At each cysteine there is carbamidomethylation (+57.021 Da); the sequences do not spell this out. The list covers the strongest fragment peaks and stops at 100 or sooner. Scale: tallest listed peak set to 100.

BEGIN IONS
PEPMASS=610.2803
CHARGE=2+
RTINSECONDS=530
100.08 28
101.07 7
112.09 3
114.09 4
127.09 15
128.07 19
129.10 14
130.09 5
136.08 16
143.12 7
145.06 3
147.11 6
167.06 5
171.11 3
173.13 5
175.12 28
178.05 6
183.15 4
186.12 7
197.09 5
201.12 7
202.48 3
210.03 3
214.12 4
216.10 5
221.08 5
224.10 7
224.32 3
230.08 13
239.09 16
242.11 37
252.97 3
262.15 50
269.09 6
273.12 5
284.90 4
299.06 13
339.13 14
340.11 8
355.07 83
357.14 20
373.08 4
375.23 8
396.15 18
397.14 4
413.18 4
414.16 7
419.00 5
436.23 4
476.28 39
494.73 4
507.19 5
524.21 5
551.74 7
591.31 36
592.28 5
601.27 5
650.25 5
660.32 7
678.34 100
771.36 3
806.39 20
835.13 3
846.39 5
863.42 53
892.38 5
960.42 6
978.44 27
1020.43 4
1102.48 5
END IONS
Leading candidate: (fo)-VNDGQSDTISR (0.70)
Assignments:
- a1, 100.08
- imm. Q, 101.07
- imm. R-NH3, 112.09
- b1, 128.07
- int. IS-CO, 173.13
- y1, 175.12
- int. IS, 201.12
- a2, 214.12
- int. QS, 216.10
- b2-H2O, 224.10
- int. ND, 230.08
- b2, 242.11
- y2, 262.15
- int. GQS, 273.12
- b3-H2O, 339.13
- b3-NH3, 340.11
- b3, 357.14
- y3, 375.23
- b4-H2O, 396.15
- b4, 414.16
- y4, 476.28
- b5-H2O, 524.21
- y5, 591.31
- p-H2O²⁺, 601.27
- y6, 678.34
- y7, 806.39
- y8-NH3, 846.39
- y8, 863.42
- y9, 978.44

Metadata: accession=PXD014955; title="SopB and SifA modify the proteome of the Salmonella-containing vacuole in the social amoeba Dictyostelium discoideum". Organisms in this study: Dictyostelium discoideum and Salmonella enterica subsp. enterica serovar Typhimurium str. 14028S. Sample details: fraction: gel slice 1. Digest: trypsin. Acquired on Q Exactive with HCD.